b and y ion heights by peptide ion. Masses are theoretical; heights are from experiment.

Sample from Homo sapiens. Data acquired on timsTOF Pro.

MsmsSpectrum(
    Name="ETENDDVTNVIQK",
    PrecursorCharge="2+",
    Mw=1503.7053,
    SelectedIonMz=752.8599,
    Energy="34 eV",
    x=[275.171, 360.140, 388.255, 474.183, 487.324, 589.210, 601.367, 702.414, 704.237, 801.483, 803.305, 904.353, 916.510, 1018.396, 1031.537, 1117.464, 1145.580, 1274.622],
    abundance=[89, 100, 64, 83, 37, 68, 46, 89, 35, 77, 34, 44, 50, 62, 60, 38, 63, 33],
    annotation=["y2", "b3", "y3", "b4", "y4", "b5", "y5", "y6", "b6", "y7", "b7", "b8", "y8", "b9", "y9", "b10", "y10", "y11"]
)

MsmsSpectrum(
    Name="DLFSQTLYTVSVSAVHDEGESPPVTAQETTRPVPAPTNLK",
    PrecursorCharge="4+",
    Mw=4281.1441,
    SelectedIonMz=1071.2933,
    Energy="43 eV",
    x=[229.118, 376.187, 463.219, 692.325, 805.409, 936.551],
    abundance=[46, 49, 81, 100, 65, 52],
    annotation=["b2", "b3", "b4", "b6", "b7", "y9"]
)

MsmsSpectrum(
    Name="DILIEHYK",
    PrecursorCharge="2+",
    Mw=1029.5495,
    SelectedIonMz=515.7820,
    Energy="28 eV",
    x=[229.118, 310.176, 342.202, 447.235, 455.286, 576.278, 689.362, 721.388, 802.446, 915.530],
    abundance=[38, 19, 30, 52, 20, 100, 62, 46, 100, 6],
    annotation=["b2", "y2", "b3", "y3", "b4", "y4", "y5", "b6", "y6", "y7"]
)

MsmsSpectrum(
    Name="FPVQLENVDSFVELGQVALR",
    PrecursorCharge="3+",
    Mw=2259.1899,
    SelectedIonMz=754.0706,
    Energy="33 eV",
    x=[288.203, 344.197, 359.240, 443.261, 458.309, 492.795, 585.340, 586.367, 643.389, 714.382, 756.473, 828.425, 838.436, 885.515, 927.493, 984.584, 1042.520, 1129.552, 1131.652, 1276.621, 1504.732],
    abundance=[31, 38, 24, 28, 51, 60, 39, 34, 100, 43, 44, 18, 45, 50, 11, 32, 19, 13, 28, 26, 11],
    annotation=["y2", "b3", "y3", "y8^2", "y4", "y9^2", "b5", "y5", "y6", "b6", "y7", "b7", "y15^2", "y8", "b8", "y9", "b9", "b10", "y10", "b11", "b13"]
)

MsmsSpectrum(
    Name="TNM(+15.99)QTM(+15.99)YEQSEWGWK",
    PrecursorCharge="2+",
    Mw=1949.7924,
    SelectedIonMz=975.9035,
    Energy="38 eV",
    x=[390.214, 491.192, 705.336, 739.275, 902.338],
    abundance=[94, 57, 100, 43, 87],
    annotation=["y3", "b4", "y5", "b6", "b7"]
)

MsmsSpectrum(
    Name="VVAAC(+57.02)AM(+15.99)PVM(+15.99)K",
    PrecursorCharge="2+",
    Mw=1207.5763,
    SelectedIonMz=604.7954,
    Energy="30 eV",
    x=[270.181, 572.286, 637.305, 868.373, 939.410, 1010.447],
    abundance=[100, 24, 58, 77, 50, 63],
    annotation=["b3", "b6", "y5", "y7", "y8", "y9"]
)

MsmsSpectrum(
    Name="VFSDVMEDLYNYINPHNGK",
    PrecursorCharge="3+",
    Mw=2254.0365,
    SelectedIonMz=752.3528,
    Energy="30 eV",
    x=[247.144, 318.177, 449.203, 455.236, 548.271, 552.289, 610.296, 666.332, 679.312, 724.352, 779.416, 788.873, 854.393, 903.928, 923.382, 942.479, 961.441, 1004.957, 1036.466, 1056.522, 1078.491],
    abundance=[30, 14, 77, 65, 17, 85, 99, 48, 28, 100, 75, 55, 54, 42, 25, 27, 36, 28, 57, 31, 55],
    annotation=["b2", "y3", "b4", "y4", "b5", "y5", "y10^2", "y6", "b6", "y12^2", "y7", "y13^2", "y14^2", "y15^2", "b8", "y8", "y16^2", "y17^2", "b9", "y9", "y18^2"]
)

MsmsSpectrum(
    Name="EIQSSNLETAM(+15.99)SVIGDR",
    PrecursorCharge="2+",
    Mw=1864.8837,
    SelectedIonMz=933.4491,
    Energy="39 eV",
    x=[347.167, 458.225, 460.251, 646.352, 659.299, 772.384, 793.387, 901.426, 965.472, 1073.511, 1094.515, 1408.674, 1495.706],
    abundance=[54, 92, 67, 100, 67, 28, 47, 37, 64, 15, 70, 33, 26],
    annotation=["y3", "b4", "y4", "y6", "b6", "b7", "y7", "b8", "y9", "b10", "y10", "y13", "y14"]
)

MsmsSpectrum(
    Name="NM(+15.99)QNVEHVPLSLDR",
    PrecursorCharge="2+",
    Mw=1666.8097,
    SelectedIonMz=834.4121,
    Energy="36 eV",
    x=[403.230, 490.262, 504.187, 700.399, 732.298, 799.467, 869.357, 936.526, 968.425, 1065.569, 1178.562],
    abundance=[43, 54, 100, 74, 37, 26, 59, 43, 58, 37, 6],
    annotation=["y3", "y4", "b4", "y6", "b6", "y7", "b7", "y8", "b8", "y9", "b10"]
)

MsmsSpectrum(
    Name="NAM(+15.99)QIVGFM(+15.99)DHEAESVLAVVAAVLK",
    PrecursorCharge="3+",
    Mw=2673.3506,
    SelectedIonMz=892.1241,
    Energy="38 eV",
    x=[333.123, 430.302, 461.181, 501.340, 574.265, 600.408, 673.334, 699.476, 768.443, 770.513, 846.853, 883.598, 896.387, 899.474, 1001.519, 1051.054, 1107.596],
    abundance=[100, 46, 53, 57, 19, 42, 26, 21, 34, 58, 41, 20, 49, 28, 35, 40, 44],
    annotation=["b3", "y4", "b4", "y5", "b5", "y6", "b6", "y7", "y15^2", "y8", "b15^2", "y9", "b16^2", "y17^2", "y19^2", "y20^2", "y21^2"]
)

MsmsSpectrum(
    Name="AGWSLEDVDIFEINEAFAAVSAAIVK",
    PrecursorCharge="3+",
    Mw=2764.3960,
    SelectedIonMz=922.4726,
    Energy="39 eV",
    x=[315.145, 359.265, 402.177, 415.261, 430.302, 488.795, 501.340, 515.261, 588.372, 644.304, 645.856, 687.440, 702.398, 758.477, 759.331, 766.920, 829.514, 840.454, 858.399, 896.996, 973.426, 976.583, 1047.620, 1086.510, 1176.662, 1233.579, 1290.705, 1362.621, 1475.705],
    abundance=[18, 85, 61, 11, 81, 40, 31, 42, 83, 34, 21, 64, 31, 100, 18, 23, 85, 39, 77, 28, 28, 56, 49, 24, 34, 17, 19, 25, 16],
    annotation=["b3", "y3", "b4", "y9^2", "y4", "y10^2", "y5", "b5", "y6", "b6", "y13^2", "y7", "y14^2", "y8", "b7", "y15^2", "y9", "y16^2", "b8", "y17^2", "b9", "y10", "y11", "b10", "y12", "b11", "y13", "b12", "b13"]
)

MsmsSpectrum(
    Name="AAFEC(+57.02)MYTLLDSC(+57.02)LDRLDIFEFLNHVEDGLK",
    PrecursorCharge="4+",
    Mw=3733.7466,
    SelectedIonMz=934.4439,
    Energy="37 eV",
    x=[290.150, 317.218, 419.193, 579.223, 660.356, 710.264, 911.458, 974.375],
    abundance=[100, 11, 73, 39, 59, 86, 44, 49],
    annotation=["b3", "y3", "b4", "b5", "y6", "b6", "y8", "b8"]
)

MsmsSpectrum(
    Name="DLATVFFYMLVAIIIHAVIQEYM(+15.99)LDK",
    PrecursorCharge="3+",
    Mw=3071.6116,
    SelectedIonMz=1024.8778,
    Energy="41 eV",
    x=[229.118, 300.155, 375.224, 401.203, 500.271, 685.323, 794.924, 1088.512, 1140.113, 1287.181, 1387.239],
    abundance=[38, 100, 22, 33, 43, 41, 50, 50, 63, 47, 54],
    annotation=["b2", "b3", "y3", "b4", "b5", "y5", "y13^2", "b9", "y19^2", "y21^2", "y23^2"]
)